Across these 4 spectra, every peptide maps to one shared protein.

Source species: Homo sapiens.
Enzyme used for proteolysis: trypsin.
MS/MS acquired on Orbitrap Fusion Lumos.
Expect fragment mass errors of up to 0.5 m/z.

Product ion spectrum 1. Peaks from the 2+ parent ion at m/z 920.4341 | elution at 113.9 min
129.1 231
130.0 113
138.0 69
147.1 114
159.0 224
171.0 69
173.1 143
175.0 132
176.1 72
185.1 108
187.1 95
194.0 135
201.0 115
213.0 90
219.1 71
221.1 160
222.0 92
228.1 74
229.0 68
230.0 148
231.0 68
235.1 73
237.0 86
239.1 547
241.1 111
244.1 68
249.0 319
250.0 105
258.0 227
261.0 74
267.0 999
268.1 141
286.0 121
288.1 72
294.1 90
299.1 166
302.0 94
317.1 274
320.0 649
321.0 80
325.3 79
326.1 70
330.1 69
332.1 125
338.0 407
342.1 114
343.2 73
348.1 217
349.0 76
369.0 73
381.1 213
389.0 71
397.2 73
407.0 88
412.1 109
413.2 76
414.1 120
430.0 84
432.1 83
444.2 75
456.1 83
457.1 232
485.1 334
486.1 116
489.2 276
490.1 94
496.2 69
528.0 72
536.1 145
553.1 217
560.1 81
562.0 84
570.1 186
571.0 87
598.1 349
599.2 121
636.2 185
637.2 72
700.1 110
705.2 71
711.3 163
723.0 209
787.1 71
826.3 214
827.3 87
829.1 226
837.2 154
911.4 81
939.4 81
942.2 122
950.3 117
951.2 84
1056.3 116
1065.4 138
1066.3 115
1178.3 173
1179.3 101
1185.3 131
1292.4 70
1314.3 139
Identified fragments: 147.1 (y1 +K) | 294.1 (y2 +M[Oxidation]) | 381.1 (y3 +S) | 496.2 (y4 +D) | 553.1 (y5 +G) | 700.1 (y6 +F) | 267.0 (b2 +HE) | 338.0 (b3 +A) | 485.1 (b4 +F) | 598.1 (b5 +L) | 711.3 (b6 +L) | 826.3 (b7 +D) | 939.4 (b8 +L) | 249.0 (b2-H2O) | 320.0 (b3-H2O) | 239.1 (a2) | 457.1 (a4) | 570.1 (a5) | 486.1 (b4 isotope) | 599.2 (b5 isotope) | 827.3 (b7 isotope)
Proposed sequence: HEAFLLDLNSFGDSM[Oxidation]K, almost certain

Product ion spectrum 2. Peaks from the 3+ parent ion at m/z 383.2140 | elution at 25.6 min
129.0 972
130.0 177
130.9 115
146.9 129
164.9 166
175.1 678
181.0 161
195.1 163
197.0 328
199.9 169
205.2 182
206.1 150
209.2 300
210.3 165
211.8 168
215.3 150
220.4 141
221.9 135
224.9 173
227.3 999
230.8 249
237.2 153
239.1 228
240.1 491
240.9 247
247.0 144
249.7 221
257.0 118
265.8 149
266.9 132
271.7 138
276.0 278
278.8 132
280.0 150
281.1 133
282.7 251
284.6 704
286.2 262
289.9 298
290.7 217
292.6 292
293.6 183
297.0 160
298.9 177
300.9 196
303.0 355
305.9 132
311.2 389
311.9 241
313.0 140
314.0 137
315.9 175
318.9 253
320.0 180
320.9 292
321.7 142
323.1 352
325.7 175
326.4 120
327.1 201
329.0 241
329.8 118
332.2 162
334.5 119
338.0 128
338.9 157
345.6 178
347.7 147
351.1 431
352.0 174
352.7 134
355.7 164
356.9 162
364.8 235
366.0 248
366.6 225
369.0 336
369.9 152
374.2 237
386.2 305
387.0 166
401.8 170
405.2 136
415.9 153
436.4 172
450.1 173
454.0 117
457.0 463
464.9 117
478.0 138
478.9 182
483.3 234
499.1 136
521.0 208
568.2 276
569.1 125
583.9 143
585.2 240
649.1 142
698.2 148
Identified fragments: 175.1 (y1 +R) | 303.0 (y2 +K) | 129.0 (b2^2+ +QK) | 386.2 (b3 +E)
Proposed sequence: QKEIQAM[Oxidation]KR, highly likely

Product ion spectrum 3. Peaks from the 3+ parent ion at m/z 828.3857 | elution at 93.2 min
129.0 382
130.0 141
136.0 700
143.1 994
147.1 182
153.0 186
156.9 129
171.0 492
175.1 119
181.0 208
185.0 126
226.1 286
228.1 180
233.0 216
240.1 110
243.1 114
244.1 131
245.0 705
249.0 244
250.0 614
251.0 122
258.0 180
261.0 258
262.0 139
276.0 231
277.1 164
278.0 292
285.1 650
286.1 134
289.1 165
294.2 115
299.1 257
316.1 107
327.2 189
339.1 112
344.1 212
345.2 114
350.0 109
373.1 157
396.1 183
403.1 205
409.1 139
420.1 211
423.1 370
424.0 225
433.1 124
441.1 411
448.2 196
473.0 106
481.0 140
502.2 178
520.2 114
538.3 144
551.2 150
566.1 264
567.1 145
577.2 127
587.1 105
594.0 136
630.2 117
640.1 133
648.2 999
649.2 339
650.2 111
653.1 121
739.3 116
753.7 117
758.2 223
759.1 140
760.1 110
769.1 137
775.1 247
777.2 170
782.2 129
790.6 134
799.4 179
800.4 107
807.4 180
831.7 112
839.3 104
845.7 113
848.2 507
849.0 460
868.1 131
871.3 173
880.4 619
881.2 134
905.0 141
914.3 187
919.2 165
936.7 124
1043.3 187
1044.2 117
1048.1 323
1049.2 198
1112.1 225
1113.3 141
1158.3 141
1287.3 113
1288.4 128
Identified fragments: 147.1 (y1 +K) | 276.0 (y2 +E) | 423.1 (y3 +F) | 551.2 (y4 +K) | 648.2 (y5 +P) | 777.2 (y6 +E) | 914.3 (y7 +H) | 1043.3 (y8 +E) | 1158.3 (y9 +D) | 758.2 (y12^2+ +VEE) | 831.7 (y13^2+ +M[Oxidation]) | 880.4 (y14^2+ +P) | 171.0 (b2 +GL) | 285.1 (b3 +N) | 448.2 (b4 +Y) | 129.0 (y1-H2O) | 258.0 (y2-H2O) | 153.0 (b2-H2O) | 143.1 (a2) | 136.0 (Y immonium) | 649.2 (y5 isotope) | 1044.2 (y8 isotope)
Proposed sequence: GLNYYLPM[Oxidation]VEEDEHEPKFEK, almost certain

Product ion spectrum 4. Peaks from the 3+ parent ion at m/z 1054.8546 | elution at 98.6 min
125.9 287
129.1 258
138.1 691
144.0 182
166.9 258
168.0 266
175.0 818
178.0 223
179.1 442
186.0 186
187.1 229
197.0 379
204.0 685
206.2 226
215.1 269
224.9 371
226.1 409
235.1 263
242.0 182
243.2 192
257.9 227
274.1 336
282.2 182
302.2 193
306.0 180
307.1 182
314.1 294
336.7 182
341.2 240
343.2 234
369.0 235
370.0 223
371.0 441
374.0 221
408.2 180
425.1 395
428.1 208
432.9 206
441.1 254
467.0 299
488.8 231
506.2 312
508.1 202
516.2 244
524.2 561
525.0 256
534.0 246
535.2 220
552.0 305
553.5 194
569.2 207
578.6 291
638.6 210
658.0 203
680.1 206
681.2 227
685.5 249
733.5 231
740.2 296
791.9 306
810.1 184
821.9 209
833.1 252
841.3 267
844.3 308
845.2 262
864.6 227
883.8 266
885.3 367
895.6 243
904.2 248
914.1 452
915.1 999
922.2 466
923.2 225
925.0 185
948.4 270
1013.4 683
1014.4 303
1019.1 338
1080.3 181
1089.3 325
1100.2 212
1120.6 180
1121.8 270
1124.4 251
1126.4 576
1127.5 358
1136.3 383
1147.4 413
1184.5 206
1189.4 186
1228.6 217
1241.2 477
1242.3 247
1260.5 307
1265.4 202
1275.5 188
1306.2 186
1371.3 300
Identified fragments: 175.0 (y1 +R) | 425.1 (y3 +HI) | 740.2 (y5 +WE) | 914.1 (y7 +SS) | 1013.4 (y8 +V) | 1126.4 (y9 +L) | 1241.2 (y10 +D) | 1306.2 (y22^2+) | 552.0 (b5) | 922.2 (b9) | 1147.4 (b11 +PQ) | 1260.5 (b12 +I) | 534.0 (b5-H2O) | 904.2 (b9-H2O) | 1019.1 (b18^2+ or b10) | 923.2 (b9 isotope) | 1014.4 (y8 isotope) | 1127.5 (y9 isotope) | 1242.3 (y10 isotope)
Proposed sequence: LTLSHPSDAPQIQEM[Oxidation]KEDLVSSWEHIR, almost certain

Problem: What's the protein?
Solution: Spectrin alpha chain, erythrocytic 1 (SPTA1, P02549).